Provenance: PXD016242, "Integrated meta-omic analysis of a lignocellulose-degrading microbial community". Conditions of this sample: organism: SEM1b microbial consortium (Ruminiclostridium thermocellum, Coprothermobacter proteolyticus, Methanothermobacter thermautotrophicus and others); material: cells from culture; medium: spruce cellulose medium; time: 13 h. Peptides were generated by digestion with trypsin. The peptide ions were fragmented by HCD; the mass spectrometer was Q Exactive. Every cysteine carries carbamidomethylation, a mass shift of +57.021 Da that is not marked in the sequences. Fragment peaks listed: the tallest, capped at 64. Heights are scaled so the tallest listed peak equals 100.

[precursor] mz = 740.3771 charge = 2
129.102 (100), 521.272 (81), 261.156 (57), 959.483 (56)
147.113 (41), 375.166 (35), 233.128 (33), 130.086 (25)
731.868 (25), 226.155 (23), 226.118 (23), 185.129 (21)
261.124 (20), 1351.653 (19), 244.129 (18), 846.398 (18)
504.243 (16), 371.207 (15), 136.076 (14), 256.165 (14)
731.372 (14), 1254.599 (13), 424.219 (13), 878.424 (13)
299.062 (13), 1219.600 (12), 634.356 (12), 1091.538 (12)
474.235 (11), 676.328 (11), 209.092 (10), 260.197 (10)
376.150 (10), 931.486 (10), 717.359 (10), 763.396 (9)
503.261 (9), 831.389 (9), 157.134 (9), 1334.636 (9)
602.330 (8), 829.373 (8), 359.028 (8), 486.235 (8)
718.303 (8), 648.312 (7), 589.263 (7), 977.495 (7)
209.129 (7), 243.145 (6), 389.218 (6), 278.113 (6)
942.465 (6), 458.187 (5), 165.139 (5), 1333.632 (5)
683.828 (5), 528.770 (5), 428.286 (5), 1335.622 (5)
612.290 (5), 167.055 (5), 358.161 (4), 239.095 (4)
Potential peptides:
1. KPYNVDELPYNK - very high
Formula: C68H102N16O21
Mass error: -0.6 ppm
Intensity explained: 84%
Bond coverage: 11 of 11
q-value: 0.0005
Protein's organism: Acetivibrio thermocellus
Measured neutral mass: 1478.740 Da
Stretches of unproven order: none
Fragment matches:
y1 147.113
y2 261.156
y3 424.219
y4 521.272
y5 634.356
y6 763.396
y7 878.424
y8 977.495
y9 1091.538
y10 1254.599
y11 1351.653
y11^2 676.328
b2 226.155
b3 389.218
b4 503.261
b5 602.330
b6 717.359
b7 846.398
b8 959.483
b9^2 528.770
b10 1219.600
b11 1333.632
y1-H2O 129.102
y1-NH3 130.086
y2-H2O 243.145
y2-NH3 244.129
y4-NH3 504.243
y11-NH3 1334.636
b2-NH3 209.129
b3-H2O 371.207
b4-NH3 486.235
b7-NH3 829.373
b8-NH3 942.465
a8 931.486
parent-H2O^2 731.372
parent-NH3^2 731.868
internal PY-CO 233.128
internal PY 261.124
internal YN 278.113
internal DEL 358.161
internal PYN 375.166
internal NVDE 458.187
internal PYNV 474.235
internal PYNVD 589.263
internal PYNVDE 718.303
imm. Y 136.076